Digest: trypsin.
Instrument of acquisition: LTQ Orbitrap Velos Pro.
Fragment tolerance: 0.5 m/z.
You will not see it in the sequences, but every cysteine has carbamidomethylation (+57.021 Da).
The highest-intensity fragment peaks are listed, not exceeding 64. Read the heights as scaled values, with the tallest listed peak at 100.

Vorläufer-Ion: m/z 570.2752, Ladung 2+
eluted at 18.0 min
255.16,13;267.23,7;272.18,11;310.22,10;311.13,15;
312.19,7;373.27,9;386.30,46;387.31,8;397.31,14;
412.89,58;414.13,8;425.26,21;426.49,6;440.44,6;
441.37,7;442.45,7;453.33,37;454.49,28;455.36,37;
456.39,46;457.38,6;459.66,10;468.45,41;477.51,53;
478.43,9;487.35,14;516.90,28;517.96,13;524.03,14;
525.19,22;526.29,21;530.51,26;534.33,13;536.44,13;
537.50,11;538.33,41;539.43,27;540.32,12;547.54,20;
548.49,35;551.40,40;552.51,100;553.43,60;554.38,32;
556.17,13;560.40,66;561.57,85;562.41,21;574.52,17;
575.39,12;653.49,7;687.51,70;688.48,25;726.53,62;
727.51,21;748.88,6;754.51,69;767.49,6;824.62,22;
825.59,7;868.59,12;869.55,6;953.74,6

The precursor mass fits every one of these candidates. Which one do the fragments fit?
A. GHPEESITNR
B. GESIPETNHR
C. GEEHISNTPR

Option C. Per candidate, the matched b and y ions number 1 for A, 5 for B and 13 for C.

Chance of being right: 99%
Explained peaks: y2 at 272.18 | y3 at 373.27 | y7++ at 412.89 | a4 at 425.26 | b4 at 453.33 | y8++ at 477.51 | y4 at 487.35 | parent-H2O++ at 561.57 | y5 at 574.52 | b6 at 653.49 | y6 at 687.51 | y6 isotope at 688.48 | b7 at 767.49 | y7 at 824.62 | y7 isotope at 825.59 | b8 at 868.59 | b8 isotope at 869.55 | y8 at 953.74